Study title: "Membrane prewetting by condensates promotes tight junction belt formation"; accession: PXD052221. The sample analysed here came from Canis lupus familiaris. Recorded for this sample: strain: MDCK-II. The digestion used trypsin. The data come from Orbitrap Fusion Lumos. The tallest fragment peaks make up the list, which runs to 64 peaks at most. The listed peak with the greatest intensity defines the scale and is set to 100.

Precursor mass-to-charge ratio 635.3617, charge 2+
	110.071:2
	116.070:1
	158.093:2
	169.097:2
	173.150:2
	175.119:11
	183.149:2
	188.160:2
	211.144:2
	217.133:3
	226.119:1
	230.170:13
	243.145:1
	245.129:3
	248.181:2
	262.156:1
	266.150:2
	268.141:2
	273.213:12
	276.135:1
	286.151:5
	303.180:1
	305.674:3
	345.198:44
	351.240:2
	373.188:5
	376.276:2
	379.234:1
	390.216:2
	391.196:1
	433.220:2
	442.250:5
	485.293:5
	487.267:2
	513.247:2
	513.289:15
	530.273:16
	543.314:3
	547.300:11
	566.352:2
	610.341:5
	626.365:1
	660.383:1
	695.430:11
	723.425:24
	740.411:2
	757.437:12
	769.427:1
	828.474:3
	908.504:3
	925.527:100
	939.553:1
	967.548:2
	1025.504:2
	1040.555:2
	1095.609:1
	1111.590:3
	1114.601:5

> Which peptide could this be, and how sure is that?
#1 [+229.1629]-DPAPIPFQR: 99%

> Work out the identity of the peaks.
  158.09 y1-NH3+
  169.10 internal-PA
  175.12 y1+
  183.15 internal-PI-CO
  211.14 internal-PI
  217.13 internal-PF-CO
  230.17 cleaved tag
  245.13 internal-PF
  266.15 internal-PAP
  276.14 internal-FQ
  286.15 y2-NH3+
  303.18 y2+
  345.20 b1+
  373.19 internal-PFQ
  379.23 internal-PAPI
  433.22 y3-NH3+
  442.25 b2+
  485.29 a3+
  513.29 b3+
  530.27 y4-NH3+
  547.30 y4+
  610.34 b4+
  660.38 y5+
  695.43 a5+
  723.43 b5+
  740.41 y6-NH3+
  757.44 y6+
  828.47 y7+
  908.50 y8-NH3+
  925.53 y8+
  939.55 a7+
  967.55 b7+
  1095.61 b8+